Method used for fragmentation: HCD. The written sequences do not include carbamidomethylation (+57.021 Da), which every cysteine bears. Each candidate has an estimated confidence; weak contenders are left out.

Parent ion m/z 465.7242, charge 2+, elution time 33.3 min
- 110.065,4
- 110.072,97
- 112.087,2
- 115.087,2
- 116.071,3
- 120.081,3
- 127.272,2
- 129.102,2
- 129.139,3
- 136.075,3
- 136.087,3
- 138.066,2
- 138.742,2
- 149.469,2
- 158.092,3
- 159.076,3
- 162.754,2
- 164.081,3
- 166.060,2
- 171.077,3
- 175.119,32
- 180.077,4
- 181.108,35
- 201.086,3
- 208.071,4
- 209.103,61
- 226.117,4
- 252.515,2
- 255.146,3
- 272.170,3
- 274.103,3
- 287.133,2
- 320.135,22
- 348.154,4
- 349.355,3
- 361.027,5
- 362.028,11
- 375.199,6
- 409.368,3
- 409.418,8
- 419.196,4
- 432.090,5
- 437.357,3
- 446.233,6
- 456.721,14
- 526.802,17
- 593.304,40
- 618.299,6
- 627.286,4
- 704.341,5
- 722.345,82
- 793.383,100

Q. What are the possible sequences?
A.
#1 HAEFAAER: 99%

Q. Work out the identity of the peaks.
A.
mz,ion
175.119,y_1
375.199,y_3
446.233,y_4
593.304,y_5
722.345,y_6
793.383,y_7
209.103,b_2
627.286,b_6
158.092,y_1-17
287.133,y_2-17
704.341,y_6-18
320.135,b_3-18
181.108,a_2
456.721,precursor-18^2
201.086,int(AE)
348.154,int(AEF)
110.072,immonium H
112.087,immonium R-17
120.081,immonium F

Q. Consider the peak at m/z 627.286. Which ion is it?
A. At m/z 627.286: b_6, corresponding to the first 6 residues (HAEFAA), charge 1+.